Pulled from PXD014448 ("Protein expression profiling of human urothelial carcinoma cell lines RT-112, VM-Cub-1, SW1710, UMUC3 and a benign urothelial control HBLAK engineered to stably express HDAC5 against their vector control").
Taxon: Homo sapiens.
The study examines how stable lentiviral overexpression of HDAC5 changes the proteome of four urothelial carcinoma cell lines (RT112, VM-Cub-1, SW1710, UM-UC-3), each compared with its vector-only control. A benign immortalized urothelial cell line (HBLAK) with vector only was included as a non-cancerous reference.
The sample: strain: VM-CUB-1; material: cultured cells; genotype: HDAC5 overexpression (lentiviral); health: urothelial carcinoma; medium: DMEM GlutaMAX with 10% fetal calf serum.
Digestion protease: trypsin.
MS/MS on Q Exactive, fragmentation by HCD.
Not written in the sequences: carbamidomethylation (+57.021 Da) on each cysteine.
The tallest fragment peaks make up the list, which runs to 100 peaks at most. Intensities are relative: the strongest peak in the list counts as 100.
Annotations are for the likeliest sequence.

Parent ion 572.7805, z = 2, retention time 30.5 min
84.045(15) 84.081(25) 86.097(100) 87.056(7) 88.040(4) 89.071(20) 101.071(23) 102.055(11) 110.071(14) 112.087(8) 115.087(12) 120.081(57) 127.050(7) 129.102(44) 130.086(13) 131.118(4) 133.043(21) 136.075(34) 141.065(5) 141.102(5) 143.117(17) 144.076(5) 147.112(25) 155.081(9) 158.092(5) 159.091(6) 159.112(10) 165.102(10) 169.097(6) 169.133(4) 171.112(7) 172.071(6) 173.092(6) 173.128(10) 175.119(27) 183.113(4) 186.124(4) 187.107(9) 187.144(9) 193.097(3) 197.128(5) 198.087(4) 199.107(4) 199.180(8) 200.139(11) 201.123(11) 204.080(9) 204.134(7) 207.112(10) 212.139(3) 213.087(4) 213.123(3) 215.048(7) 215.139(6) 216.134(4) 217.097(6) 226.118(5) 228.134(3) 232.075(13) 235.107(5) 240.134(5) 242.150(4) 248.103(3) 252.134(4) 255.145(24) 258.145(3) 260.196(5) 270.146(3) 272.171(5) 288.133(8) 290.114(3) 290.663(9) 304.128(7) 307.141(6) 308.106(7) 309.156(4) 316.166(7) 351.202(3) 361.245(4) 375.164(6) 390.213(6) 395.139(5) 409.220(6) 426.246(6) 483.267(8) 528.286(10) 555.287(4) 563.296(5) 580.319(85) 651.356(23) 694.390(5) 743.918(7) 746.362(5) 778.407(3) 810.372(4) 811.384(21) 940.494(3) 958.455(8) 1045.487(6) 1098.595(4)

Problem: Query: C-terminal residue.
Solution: R (arginine).

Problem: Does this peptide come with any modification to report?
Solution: Negative.

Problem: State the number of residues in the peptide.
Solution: Residues: 11.

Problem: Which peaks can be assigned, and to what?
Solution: 175.119 [y1]; 426.246 [y4]; 483.267 [y5]; 580.319 [y6]; 290.663 [y6^2+]; 651.356 [y7]; 811.384 [y8]; 958.455 [y9]; 1045.487 [y10]; 187.107 [b2]; 158.092 [y1-NH3]; 409.220 [y4-NH3]; 563.296 [y6-NH3]; 169.097 [b2-H2O]; 316.166 [b3-H2O]; 159.112 [a2]; 226.118 [int. APG]; 252.134 [int. PGP]; 309.156 [int. GPPG]; 395.139 [int. SFC]; 112.087 [imm(R-NH3)]; 120.081 [imm(F)]; 133.043 [imm(C(cam))]

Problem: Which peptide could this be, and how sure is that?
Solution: VSFCAPGPPGR (prob. 0.98)